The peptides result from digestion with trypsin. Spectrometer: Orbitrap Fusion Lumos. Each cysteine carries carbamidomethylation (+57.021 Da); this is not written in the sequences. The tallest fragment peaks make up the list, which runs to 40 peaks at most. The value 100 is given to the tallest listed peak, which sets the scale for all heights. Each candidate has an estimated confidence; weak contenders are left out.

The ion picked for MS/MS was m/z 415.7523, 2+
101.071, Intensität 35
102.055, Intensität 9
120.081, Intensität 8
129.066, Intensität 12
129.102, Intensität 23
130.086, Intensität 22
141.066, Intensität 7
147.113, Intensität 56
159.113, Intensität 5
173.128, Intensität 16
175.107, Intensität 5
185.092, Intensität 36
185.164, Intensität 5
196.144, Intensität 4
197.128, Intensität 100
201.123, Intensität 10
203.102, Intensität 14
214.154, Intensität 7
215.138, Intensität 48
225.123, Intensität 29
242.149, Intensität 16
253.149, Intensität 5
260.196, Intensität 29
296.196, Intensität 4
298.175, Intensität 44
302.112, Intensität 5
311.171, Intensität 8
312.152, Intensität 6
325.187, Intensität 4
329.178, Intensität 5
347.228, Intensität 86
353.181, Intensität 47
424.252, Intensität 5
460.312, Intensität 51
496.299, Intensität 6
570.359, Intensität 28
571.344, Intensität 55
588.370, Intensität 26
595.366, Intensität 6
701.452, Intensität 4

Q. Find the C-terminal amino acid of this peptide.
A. That is lysine (K).

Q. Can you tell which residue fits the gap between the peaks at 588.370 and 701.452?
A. The match is leucine or isoleucine (L/I): gap 113.082, residue mass 113.084.

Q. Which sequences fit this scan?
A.
- ELQISLK	99%

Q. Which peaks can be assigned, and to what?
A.
ion	m/z
y1	147.113
y2	260.196
y3	347.228
y4	460.312
y5	588.370
y6	701.452
y1-H2O	129.102
y1-NH3	130.086
y5-H2O	570.359
y5-NH3	571.344
b2-H2O	225.123
b3-H2O	353.181
a1	102.055
a2	215.138
internal IS-CO	173.128
internal IS	201.123
internal LQ-CO	214.154
internal LQ	242.149
internal QIS-H2O	311.171
internal QIS	329.178
immonium Q	101.071

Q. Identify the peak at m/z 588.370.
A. m/z 588.370: y5, the last 5 residues (QISLK), charge 1+.

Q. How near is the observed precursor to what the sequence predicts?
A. A theoretical m/z of 415.7527 puts the error at -1.0 ppm.

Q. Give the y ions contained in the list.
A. y1, y2, y3, y4, y5 and y6.